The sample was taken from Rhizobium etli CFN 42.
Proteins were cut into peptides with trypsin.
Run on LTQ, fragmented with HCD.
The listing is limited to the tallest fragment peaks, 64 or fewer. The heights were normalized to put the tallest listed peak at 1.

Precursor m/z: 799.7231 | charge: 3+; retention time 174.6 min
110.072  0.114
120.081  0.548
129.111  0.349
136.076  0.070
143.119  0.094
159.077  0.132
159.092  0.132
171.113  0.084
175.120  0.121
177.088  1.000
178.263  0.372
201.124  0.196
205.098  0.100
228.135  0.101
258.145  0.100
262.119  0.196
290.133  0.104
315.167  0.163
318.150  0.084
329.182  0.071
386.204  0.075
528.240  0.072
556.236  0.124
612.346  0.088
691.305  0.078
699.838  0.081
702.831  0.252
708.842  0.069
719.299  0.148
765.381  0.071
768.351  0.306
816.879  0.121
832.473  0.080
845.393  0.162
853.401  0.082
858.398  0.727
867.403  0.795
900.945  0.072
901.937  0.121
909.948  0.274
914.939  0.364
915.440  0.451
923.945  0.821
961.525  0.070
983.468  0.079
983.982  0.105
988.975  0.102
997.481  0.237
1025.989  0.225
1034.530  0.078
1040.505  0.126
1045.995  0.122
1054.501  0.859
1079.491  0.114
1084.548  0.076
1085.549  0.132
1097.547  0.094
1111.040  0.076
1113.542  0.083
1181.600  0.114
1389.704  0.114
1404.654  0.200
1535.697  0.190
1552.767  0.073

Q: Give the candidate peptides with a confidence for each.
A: WMTHYGFRPLDMPTLFGGLSA
Certainty: 0.99

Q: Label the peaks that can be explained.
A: H immonium at 110.072 | F immonium at 120.081 | Y immonium at 136.076 | internal-GL-CO at 143.119 | y2-H2O at 159.077 | W immonium at 159.092 | internal-GL at 171.113 | y2 at 177.088 | internal-LS at 201.124 | internal-GF at 205.098 | internal-GGL at 228.135 | internal-GLS at 258.145 | internal-FGG at 262.119 | a2 at 290.133 | internal-GGLS at 315.167 | y4-H2O at 329.182 | y5-H2O at 386.204 | a4 at 528.240 | b4 at 556.236 | a5 at 691.305 | b11^2 at 702.831 | b5 at 719.299 | b12^2 at 768.351 | b13^2 at 816.879 | b14-H2O^2 at 858.398 | b14^2 at 867.403 | b15-H2O^2 at 914.939 | b15-NH3^2 at 915.440 | b15^2 at 923.945 | b16-NH3^2 at 988.975 | b16^2 at 997.481 | b17^2 at 1025.989 | b18-NH3^2 at 1045.995 | b18^2 at 1054.501 | b8 at 1079.491 | b19^2 at 1111.040 | b11 at 1404.654 | b12 at 1535.697

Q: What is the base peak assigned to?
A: At m/z 177.088: y2, corresponding to the last 2 residues (SA), charge 1+.

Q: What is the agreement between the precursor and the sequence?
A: That is an error of +1.2 ppm, since the calculated m/z is 799.7221.